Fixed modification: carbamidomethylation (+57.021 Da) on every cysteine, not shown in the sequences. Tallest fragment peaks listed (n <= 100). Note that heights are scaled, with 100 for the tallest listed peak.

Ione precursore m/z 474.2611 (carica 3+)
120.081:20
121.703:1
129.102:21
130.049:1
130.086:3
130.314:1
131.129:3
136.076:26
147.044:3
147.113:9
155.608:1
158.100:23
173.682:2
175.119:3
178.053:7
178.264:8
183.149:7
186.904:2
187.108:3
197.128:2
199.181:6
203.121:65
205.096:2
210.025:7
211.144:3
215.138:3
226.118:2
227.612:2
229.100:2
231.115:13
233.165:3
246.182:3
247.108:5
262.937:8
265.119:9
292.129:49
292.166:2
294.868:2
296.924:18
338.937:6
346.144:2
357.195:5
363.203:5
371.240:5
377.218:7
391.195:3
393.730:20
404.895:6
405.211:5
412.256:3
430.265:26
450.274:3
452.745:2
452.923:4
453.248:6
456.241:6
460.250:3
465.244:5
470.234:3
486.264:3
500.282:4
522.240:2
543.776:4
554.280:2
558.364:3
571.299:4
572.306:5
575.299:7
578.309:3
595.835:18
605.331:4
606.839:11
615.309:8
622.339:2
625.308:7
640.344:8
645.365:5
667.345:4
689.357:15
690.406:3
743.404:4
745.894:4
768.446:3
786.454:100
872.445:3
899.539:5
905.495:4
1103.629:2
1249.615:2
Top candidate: MVSGFIPMKPSVK
Posterior probability: 99%
Also possible: none in contention
Modifications: none
Elemental formula: C65H109N15O16S2
Theoretical neutral mass: 1419.7618 Da
Error: -0.2 ppm
Share of listed intensity explained: 55%
Bond coverage: 9 of 12
Protein match: Pregnancy zone protein (Pzp, Q61838)
Protein positions: 1404-1416
Order taken from the database: G4-F5, P7-M8, P10-S11
Identified fragments:
- y1 +K, 147.113
- y2 +V, 246.182
- y4 +PS, 430.265
- y5 +K, 558.364
- y7 +PM, 786.454
- y7++, 393.730
- y8 +I, 899.539
- y8++, 450.274
- y10 +GF, 1103.629
- y11++ +S, 595.835
- y12++ +V, 645.365
- b2 +MV, 231.115
- b5 +SGF, 522.240
- y1-H2O, 129.102
- y1-NH3, 130.086
- y4-H2O, 412.256
- y7-H2O, 768.446
- a2, 203.121
- int. IP-CO, 183.149
- int. VS, 187.108
- int. GF, 205.096
- int. IP, 211.144
- int. PM, 229.100
- int. SGF, 292.129
- int. PMK, 357.195
- int. SGFI, 405.211
- immonium F, 120.081

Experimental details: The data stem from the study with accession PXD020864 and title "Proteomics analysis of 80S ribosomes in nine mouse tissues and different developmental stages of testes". Derived from Mus musculus. Peptides were produced with trypsin as the protease. Fragmentation was carried out by HCD, with Orbitrap Fusion Lumos as the instrument.